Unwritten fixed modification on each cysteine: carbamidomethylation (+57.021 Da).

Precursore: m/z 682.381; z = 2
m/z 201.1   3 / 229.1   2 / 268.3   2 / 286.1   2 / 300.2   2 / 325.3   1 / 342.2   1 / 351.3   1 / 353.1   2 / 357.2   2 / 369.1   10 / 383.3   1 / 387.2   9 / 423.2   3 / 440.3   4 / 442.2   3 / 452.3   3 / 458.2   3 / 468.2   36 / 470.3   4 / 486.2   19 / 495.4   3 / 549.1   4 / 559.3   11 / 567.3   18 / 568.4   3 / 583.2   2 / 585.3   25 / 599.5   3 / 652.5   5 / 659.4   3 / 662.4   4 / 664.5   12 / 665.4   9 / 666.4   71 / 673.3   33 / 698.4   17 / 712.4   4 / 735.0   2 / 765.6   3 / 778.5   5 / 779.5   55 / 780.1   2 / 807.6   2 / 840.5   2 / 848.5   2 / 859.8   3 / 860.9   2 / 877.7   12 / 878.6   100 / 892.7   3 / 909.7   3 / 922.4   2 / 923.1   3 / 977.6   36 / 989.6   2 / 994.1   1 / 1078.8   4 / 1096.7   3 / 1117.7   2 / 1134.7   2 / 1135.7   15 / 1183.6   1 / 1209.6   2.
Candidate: DIGTVVLPDADLK[Label:13C(6)15N(2)]
Confidence: 99%
Formula: C54[13C]6H102N12[15N]2O21; Calculated mass: 1362.7486 Da; Matched intensity: 78%; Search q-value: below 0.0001; From protein: Cytidylate kinase (cmk, A6QH26); Organism: Staphylococcus aureus; Stretches of unproven order: D1-I2, P8-A10, L12-K13
Assignments:
201.1 → a2
229.1 → b2
286.1 → b3
369.1 → b4-H2O
383.3 → y3
387.2 → b4
458.2 → a5
468.2 → b5-H2O
486.2 → b5
559.3 → y11-H2O^2
567.3 → b6-H2O
585.3 → b6
666.4 → y6
673.3 → precursor-H2O^2
698.4 → b7
778.5 → b8-NH3
779.5 → y7
878.6 → y8
977.6 → y9
1096.7 → b11
1117.7 → y11-H2O
1135.7 → y11

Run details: The sample is from Staphylococcus aureus subsp. aureus str. Newman. Conditions of this sample: strain: Newman; material: cells; medium: chemically defined medium without methionine; treatment: methionine addition after methionine deprivation; dose: 10 mM methionine. The enzyme used for digestion was trypsin. Low-resolution MS/MS; allow 0.5 m/z on fragment masses.